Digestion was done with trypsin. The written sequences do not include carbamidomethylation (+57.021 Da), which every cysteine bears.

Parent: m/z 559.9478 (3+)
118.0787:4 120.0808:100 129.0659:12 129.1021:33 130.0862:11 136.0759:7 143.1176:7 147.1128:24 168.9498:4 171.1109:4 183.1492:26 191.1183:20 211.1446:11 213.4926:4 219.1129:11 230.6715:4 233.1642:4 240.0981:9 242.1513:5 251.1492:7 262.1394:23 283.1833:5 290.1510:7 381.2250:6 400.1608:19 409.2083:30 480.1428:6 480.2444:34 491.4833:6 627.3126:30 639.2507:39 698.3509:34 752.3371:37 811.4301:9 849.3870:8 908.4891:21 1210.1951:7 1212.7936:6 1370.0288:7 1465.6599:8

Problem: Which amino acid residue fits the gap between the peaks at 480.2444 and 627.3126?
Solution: The two peaks differ by 147.0682; this matches phenylalanine (F), residue mass 147.0684.

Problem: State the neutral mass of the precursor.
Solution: 1676.822 Da, where the mass equals 3 times (m/z − 1.00728).

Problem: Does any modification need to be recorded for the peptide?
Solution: No, nothing to report.

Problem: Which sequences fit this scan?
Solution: {"EQDFHIPIAFAFDK": "high"}

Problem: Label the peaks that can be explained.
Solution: F immonium 120.0808 | y1-18 129.1021 | y1-17 130.0862 | y1 147.1128 | int. IP-28 183.1492 | int. AF-28 191.1183 | int. IP 211.1446 | int. AF 219.1129 | b2-18 240.0981 | int. HI 251.1492 | y2 262.1394 | int. AFA 290.1510 | int. DFH 400.1608 | y3 409.2083 | y4 480.2444 | y5 627.3126 | b5-18 639.2507 | y6 698.3509 | b6-18 752.3371 | y7 811.4301 | b7-18 849.3870 | y8 908.4891

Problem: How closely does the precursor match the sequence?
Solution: A theoretical m/z of 559.9472 puts the error at +1.0 ppm.